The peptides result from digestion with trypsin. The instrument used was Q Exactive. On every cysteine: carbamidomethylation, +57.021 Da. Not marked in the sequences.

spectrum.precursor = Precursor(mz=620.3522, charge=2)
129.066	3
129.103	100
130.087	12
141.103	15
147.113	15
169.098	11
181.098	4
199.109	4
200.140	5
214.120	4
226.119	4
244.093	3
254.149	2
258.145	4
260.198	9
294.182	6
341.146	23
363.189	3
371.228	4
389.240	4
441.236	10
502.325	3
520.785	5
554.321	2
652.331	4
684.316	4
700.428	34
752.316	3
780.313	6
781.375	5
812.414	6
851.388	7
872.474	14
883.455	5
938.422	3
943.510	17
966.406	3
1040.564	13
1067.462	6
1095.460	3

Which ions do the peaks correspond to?
y1 +K = 147.11 | y2 +L = 260.20 | y3 +E = 389.24 | y4 +I = 502.33 | y6 +PT = 700.43 | y8 +GD = 872.47 | y9 +A = 943.51 | y10 +P = 1040.56 | y10 2+ = 520.79 | b2 +AK = 200.14 | y1-H2O = 129.10 | y1-NH3 = 130.09 | y3-H2O = 371.23 | PAG internal = 226.12 | AGD internal = 244.09 | PAGD internal = 341.15 | PTIE internal = 441.24 | PTIEL internal = 554.32

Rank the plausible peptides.
AKPAGDPTIELK
Certainty: firm
Alternatives: none

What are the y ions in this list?
y1, y2, y3, y4, y6, y8, y9 and y10.